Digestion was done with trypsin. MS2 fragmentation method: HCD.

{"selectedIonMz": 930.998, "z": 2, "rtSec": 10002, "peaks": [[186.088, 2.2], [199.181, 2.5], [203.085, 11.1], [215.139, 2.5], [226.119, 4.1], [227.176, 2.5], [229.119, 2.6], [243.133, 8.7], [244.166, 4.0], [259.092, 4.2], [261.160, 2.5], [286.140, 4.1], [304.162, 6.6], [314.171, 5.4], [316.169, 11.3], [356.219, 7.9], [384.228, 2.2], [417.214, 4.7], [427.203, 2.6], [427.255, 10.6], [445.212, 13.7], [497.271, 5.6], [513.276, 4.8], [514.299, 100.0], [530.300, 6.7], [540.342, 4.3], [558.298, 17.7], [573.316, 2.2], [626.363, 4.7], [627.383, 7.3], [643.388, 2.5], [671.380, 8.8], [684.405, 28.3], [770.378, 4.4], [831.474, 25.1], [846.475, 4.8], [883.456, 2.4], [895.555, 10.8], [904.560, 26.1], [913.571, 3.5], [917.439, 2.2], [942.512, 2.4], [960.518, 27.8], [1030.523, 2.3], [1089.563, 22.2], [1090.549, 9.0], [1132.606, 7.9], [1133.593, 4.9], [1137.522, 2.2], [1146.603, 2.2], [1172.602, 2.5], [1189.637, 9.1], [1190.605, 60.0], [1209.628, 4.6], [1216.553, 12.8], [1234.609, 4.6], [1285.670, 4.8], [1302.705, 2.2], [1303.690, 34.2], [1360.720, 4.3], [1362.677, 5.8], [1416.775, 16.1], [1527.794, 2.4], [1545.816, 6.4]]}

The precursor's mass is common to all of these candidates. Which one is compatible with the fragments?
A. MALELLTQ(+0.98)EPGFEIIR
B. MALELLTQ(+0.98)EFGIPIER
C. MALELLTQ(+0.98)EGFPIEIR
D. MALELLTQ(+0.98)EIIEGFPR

Pick B, MALELLTQ(+0.98)EFGIPIER. Matching the b and y ions to the spectrum gives 13 for A, 18 for B, 15 for C and 13 for D.

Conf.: secure, 99%
Ions assigned: 199.181: internal LL-CO | 203.085: b2+ | 215.139: internal LT | 227.176: internal LL | 243.133: internal LE | 259.092: internal Q(+0.98)E | 304.162: y2+ | 314.171: internal ALE | 316.169: b3+ | 356.219: internal LEL | 417.214: a4+ | 427.203: b4-H2O+ | 427.255: internal ALEL | 445.212: b4+ | 497.271: y4-NH3+ | 514.299: y4+ | 530.300: a5+ | 558.298: b5+ | 627.383: y5+ | 643.388: a6+ | 671.380: b6+ | 684.405: y6+ | 831.474: y7+ | 883.456: b8-H2O+ | 942.512: y8-H2O+ | 960.518: y8+ | 1030.523: b9+ | 1089.563: y9+ | 1172.602: y10-H2O+ | 1190.605: y10+ | 1234.609: b11+ | 1285.670: y11-H2O+ | 1303.690: y11+ | 1416.775: y12+ | 1527.794: y13-H2O+ | 1545.816: y13+